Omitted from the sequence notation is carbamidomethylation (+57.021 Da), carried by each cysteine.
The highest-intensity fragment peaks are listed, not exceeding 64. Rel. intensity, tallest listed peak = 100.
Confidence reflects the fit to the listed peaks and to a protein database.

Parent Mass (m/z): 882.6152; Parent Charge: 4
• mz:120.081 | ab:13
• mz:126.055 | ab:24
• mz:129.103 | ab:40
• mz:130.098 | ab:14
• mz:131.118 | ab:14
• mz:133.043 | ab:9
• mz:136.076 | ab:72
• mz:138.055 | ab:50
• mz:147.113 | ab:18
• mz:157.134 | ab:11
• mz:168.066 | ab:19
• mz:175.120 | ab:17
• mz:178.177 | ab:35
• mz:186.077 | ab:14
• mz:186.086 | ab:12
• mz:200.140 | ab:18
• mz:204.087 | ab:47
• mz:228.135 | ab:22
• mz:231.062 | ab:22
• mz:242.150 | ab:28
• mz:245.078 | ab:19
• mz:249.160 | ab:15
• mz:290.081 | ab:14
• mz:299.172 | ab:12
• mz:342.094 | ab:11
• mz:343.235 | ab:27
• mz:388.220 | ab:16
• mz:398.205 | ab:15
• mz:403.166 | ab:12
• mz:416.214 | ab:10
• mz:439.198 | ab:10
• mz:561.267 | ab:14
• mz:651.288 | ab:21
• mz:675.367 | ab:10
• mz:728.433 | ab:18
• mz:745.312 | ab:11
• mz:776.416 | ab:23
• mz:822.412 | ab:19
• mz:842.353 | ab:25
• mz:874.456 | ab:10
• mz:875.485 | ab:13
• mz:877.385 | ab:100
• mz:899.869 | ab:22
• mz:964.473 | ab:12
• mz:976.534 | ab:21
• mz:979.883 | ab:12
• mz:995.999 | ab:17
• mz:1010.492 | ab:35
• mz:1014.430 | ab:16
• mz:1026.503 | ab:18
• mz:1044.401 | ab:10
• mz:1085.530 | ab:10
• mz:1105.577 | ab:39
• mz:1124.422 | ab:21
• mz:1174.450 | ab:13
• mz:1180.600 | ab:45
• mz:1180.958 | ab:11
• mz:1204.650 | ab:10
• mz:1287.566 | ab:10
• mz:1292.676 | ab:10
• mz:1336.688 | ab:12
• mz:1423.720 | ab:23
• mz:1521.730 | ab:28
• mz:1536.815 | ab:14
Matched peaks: 133.043 (C(cam) immonium) | 136.076 (Y immonium) | 175.120 (y1) | 299.172 (int. LGQ) | 388.220 (a5) | 398.205 (b5-H2O) | 403.166 (int. CEL) | 416.214 (b5) | 439.198 (y8++) | 561.267 (b6-H2O) | 651.288 (y6) | 745.312 (y13++) | 842.353 (y15++) | 877.385 (y8) | 899.869 (y16++) | 979.883 (y17++) | 1014.430 (y9) | 1044.401 (y18++) | 1124.422 (y19++) | 1180.958 (y20++) | 1287.566 (y11)
Proposed peptides: {"TGSGLYLGQCELCECN[Deamidated]GHSDLCHPETGACSR with an M+1 precursor": "fairly high, 90%"}
PTMs: deamidation on N16 | Elemental formula: C139H216N44O54S5 | Calculated monoisotopic mass: 3525.4112 Da | Explained intensity: 34% | Bonds covered: 13 of 30 | From protein: Basement membrane-specific heparan sulfate proteoglycan core protein (Hspg2, Q05793) | Precursor neutral mass: 3526.432 Da (M+1 peak) | Stretches of unproven order: T1-L5, Y6-E11, G17-H18, S19-D20, L21-C22, P24-E25, T26-S30

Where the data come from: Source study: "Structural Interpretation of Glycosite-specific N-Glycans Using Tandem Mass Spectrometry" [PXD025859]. Sample details: organism: Mus musculus; material: brain; treatment: hexosaminidase. Protein cleavage by trypsin. Precursors were fragmented using HCD; instrument: Orbitrap Fusion Lumos.